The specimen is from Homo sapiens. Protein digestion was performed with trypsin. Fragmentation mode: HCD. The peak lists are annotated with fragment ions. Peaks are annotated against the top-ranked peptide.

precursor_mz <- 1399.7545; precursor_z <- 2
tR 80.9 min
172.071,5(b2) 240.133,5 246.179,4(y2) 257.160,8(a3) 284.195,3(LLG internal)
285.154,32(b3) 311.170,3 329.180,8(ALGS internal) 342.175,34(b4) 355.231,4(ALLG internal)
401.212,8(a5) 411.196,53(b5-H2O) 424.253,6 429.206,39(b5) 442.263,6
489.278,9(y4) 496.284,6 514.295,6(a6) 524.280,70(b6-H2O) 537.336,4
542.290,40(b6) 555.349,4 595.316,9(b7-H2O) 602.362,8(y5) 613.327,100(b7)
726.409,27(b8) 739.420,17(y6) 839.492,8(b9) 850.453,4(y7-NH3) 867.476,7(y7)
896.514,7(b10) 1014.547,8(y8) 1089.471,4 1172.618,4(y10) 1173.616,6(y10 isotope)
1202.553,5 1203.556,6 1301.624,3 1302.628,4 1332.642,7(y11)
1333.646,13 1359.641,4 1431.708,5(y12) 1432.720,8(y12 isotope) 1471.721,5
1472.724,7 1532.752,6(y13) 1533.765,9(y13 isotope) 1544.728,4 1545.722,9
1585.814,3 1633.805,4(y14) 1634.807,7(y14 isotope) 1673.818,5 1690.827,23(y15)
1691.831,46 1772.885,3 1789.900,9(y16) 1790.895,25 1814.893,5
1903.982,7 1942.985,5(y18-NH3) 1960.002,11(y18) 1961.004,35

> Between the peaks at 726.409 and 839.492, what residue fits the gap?
The gap equals 113.083 and corresponds to leucine or isoleucine (L/I), which has a residue mass of 113.084.

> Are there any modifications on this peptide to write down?
Yes. To report: carbamylation on the N-terminus and carbamidomethylation on C17.

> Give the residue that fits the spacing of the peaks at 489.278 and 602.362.
It works out to 113.084, which fits leucine or isoleucine (L/I) (residue mass 113.084).

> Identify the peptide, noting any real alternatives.
  (+43.01)-GALGSIALLGLVGTTVC(+57.02)SAFQHLGWVK, probability 99%